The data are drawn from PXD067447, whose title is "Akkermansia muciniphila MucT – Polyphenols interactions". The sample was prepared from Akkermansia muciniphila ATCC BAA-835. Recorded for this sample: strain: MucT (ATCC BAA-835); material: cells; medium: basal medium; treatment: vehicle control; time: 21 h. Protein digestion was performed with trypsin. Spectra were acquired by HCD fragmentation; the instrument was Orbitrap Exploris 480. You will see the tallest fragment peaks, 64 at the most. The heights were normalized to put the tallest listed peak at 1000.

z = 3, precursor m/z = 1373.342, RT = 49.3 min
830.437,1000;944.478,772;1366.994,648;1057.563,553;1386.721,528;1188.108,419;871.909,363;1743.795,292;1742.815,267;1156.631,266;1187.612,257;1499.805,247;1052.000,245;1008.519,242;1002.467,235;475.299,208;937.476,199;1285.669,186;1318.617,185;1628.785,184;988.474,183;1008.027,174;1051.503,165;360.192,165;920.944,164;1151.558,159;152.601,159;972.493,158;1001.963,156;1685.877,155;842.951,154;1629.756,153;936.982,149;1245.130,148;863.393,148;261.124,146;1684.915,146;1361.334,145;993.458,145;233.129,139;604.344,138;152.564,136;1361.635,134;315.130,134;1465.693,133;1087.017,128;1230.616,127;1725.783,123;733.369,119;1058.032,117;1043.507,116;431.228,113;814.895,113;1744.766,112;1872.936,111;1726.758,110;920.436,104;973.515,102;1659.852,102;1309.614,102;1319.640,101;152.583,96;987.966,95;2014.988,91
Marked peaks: 475.299 y4, 604.344 y5 +E, 830.437 y7 +PE, 944.478 y8 +N, 1057.563 y9 +I, 1156.631 y10 +V, 1285.669 y11 +E, 1386.721 y12 +T, 1499.805 y13 +I, 842.951 y15 2+ +GQ, 315.130 b3 +QGE, 360.192 int(PYV), 431.228 int(PYVA)
ID: QGELLEEYRDAFYNPYVAAGM(ox)GQITEVINPEETRAK
Est. probability: 70%
Alternative assignments: QGELLEEYRDAFYNP(ox)YVAAGMGQITEVINPEETRAK (prob. 20%)
The fragments leave the site open.
Organism: Akkermansia muciniphila | Measured neutral mass: 4117.004 Da